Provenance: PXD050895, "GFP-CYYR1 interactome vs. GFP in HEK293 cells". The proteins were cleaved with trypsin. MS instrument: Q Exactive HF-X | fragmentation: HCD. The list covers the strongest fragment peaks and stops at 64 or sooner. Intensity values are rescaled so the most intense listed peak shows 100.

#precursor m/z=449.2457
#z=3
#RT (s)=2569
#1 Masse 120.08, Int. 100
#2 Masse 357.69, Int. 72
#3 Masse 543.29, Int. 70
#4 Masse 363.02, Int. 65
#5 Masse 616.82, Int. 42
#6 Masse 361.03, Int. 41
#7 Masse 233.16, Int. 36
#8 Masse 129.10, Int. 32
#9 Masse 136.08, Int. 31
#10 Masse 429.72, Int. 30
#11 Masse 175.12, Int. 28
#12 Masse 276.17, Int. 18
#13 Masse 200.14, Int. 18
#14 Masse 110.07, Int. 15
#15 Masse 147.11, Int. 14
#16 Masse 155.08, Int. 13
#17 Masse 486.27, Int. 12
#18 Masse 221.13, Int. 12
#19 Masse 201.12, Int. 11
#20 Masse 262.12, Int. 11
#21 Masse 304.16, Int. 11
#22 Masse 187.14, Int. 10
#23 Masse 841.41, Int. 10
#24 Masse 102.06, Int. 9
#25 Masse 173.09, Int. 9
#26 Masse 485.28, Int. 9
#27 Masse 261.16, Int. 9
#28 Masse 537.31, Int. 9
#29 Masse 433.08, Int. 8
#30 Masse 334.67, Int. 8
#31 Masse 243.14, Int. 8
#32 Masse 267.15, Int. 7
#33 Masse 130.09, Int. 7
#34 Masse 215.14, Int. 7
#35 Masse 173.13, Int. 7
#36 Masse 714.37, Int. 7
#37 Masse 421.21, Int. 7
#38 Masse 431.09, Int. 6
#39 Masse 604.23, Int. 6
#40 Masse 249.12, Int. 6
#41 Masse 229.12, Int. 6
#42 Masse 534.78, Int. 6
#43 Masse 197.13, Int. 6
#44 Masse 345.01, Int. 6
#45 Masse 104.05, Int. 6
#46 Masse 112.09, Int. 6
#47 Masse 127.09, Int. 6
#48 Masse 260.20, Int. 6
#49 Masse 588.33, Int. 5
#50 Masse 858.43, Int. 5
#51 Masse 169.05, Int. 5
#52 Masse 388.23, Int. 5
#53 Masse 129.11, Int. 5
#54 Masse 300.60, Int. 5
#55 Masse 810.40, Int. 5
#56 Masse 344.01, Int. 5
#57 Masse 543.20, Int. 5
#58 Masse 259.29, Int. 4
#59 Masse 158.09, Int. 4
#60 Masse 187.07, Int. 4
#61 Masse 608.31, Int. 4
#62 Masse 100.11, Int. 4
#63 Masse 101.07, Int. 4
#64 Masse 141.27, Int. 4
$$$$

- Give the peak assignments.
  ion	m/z
imm(E)	102.06
imm(R-NH3)	112.09
imm(F)	120.08
imm(R)	129.11
y1-NH3	158.09
y1	175.12
a2	233.16
b2	261.16
int(FN)	262.12
y2	276.17
y7-NH3^2	421.21
y7^2	429.72
y8^2	486.27
y9-NH3^2	534.78
y9^2	543.29
y10-NH3^2	608.31
y10^2	616.82
y7-NH3	841.41
y7	858.43

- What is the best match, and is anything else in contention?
  - LFNIPAERETR | almost certain, 99%